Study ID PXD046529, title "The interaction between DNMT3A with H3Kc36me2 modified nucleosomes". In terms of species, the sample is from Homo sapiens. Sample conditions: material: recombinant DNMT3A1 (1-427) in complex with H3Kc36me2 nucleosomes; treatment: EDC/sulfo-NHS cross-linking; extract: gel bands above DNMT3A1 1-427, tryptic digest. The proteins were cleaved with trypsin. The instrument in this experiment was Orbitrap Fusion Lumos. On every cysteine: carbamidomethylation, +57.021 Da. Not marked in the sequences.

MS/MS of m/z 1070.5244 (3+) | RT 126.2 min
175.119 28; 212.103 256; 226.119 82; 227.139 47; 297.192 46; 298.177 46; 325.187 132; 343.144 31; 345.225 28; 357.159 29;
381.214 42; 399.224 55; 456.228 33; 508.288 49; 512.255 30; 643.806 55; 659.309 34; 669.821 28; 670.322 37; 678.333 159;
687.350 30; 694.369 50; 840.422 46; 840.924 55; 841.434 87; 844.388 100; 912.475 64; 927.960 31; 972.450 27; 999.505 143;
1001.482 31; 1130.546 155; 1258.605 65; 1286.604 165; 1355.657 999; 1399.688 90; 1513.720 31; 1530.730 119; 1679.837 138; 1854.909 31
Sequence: (+42.01)-IAATMENAQKGEIMPNIPQMSAFWYAVR, 0.85
Bond coverage: 19 of 27 | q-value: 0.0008 | Protein match: Maltose/maltodextrin-binding periplasmic protein (malE, P0AEX9) | Residues: 343-370 | Species: Escherichia coli | Residues whose order the peaks leave open: I1-A2, M5-E6, N7-A8, K10-E12, P15-I17, A26-V27
Assignments: y1 = 175.119 | int PN = 212.103 | int PQ = 226.119 | b2 = 227.139 | b3 = 298.177 | int PNI = 325.187 | int MPN = 343.144 | y3 = 345.225 | int PQM = 357.159 | b4-H2O = 381.214 | b4 = 399.224 | int IMPN = 456.228 | y4 = 508.288 | b5-H2O = 512.255 | b12++ = 643.806 | b6 = 659.309 | y11-NH3++ = 669.821 | y11-NH3++ iso1 = 670.322 | y11++ = 678.333 | y5 = 694.369 | y14++ = 840.422 | y14++ iso1 = 840.924 | y6 = 841.434 | b8 = 844.388 | y7 = 912.475 | b17++ = 927.960 | b9 = 972.450 | y8 = 999.505 | y9 = 1130.546 | y10 = 1258.605 | b12 = 1286.604 | y11 = 1355.657 | b13 = 1399.688 | b14 = 1530.730 | y14 = 1679.837 | b17 = 1854.909